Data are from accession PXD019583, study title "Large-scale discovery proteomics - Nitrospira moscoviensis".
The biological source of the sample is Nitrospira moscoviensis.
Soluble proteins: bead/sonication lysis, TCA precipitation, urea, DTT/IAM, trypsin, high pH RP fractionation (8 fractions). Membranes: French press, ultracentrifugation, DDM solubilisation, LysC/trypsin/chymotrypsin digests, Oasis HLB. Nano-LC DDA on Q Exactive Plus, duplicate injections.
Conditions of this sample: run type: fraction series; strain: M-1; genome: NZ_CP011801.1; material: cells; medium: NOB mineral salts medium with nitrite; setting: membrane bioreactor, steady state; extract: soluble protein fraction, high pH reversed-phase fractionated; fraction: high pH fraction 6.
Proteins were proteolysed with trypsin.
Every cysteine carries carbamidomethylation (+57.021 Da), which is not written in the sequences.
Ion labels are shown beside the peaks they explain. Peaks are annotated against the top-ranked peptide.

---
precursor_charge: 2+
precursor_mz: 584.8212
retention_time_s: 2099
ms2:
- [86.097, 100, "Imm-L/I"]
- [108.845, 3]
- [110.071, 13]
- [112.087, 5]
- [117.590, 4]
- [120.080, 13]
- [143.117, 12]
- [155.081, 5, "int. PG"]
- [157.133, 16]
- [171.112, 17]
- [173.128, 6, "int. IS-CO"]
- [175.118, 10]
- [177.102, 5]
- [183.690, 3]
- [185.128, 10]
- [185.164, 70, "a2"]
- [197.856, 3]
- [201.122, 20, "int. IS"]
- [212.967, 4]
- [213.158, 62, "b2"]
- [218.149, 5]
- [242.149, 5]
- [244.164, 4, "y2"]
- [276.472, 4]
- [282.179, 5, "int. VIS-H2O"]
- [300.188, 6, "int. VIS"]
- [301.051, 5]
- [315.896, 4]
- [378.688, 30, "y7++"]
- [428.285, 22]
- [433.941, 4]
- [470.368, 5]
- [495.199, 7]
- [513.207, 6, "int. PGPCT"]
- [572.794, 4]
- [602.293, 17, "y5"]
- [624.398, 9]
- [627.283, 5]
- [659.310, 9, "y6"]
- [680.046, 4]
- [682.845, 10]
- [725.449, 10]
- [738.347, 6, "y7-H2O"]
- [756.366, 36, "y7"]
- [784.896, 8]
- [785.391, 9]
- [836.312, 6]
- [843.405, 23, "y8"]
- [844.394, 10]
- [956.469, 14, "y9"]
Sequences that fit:
- IVISPGPCTPK, almost certain
Mods: only the fixed ones
Monoisotopic mass: 1167.6322 Da
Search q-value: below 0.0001
Protein's organism: Nitrospira moscoviensis
Stretches of unproven order: I1-V2, P7-T9, P10-K11